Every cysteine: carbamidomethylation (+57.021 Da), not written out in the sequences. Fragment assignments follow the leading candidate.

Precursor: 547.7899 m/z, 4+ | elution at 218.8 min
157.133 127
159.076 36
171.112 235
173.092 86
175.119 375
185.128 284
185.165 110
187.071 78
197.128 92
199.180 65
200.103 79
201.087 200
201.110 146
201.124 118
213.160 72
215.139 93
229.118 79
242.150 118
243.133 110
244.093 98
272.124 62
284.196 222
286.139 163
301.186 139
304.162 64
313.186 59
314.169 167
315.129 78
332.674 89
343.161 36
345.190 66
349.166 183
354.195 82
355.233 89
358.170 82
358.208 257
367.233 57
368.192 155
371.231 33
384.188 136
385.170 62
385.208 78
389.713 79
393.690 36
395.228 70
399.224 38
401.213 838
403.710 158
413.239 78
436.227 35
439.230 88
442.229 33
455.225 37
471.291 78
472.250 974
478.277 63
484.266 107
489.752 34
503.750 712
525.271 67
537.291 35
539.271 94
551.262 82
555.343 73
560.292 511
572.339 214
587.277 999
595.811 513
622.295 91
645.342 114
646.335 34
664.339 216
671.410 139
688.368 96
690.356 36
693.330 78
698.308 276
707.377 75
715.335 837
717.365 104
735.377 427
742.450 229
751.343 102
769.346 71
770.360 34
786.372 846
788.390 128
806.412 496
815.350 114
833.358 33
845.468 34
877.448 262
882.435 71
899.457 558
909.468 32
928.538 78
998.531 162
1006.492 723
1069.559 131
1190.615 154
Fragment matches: 587.277 (y5), 472.250 (y4), 786.372 (y7), 401.213 (y3), 715.335 (y6), 1006.492 (b11), 503.750 (b11^2), 899.457 (y8), 595.811 (b13^2), 560.292 (b12^2), 806.412 (b9), 735.377 (b8), 175.119 (y1), 185.128 (LA internal), 698.308 (y6-17), 877.448 (b10), 171.112 (b2), 284.196 (IAV internal), 664.339 (b7), 201.087 (AE internal), 349.166 (y6-18^2), 314.169 (AEI internal), 998.531 (y9), 403.710 (b9^2), 368.192 (b8^2), 1190.615 (b13), 201.110 (y3^2), 384.188 (y3-17), 1069.559 (y10), 157.133 (LA-28 internal), 242.150 (GLA internal), 645.342 (b14^2), 185.165 (VL-28 internal), 243.133 (EI internal), 717.365 (b8-18), 244.093 (QD internal), 215.139 (EI-28 internal), 332.674 (b7^2), 355.233 (AVLA internal), 439.230 (b10^2), 173.092 (AE-28 internal), 358.170 (y6^2), 200.103 (AQ internal), 315.129 (AQD internal), 187.071 (AD internal), 413.239 (EIAV internal), 385.208 (AAEI internal), 707.377 (a8), 213.160 (VL internal), 769.346 (y7-17), 882.435 (y8-17), 304.162 (y2), 478.277 (b5), 272.124 (AAE internal), 313.186 (LAQ internal), 455.225 (y4-17), 159.076 (AD-28 internal), 343.161 (AAAE internal), 393.690 (y7^2), 646.335 (b7-18)
Putative IDs: {"LGHGLADAAAEIAVLAQDAPER": 0.99}
Calculated mass: 2187.1284 Da
Error: +1.0 ppm
Intensity explained: 80%
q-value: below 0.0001
Order taken from the database: L1-G2, H3-L5, A6-D7

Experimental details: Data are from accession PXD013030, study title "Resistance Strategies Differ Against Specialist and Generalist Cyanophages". Recorded for this sample: organism: Synechococcus; treatment: uninfected. For digestion, trypsin was used. The instrument in this experiment was Q Exactive; ions were fragmented by HCD.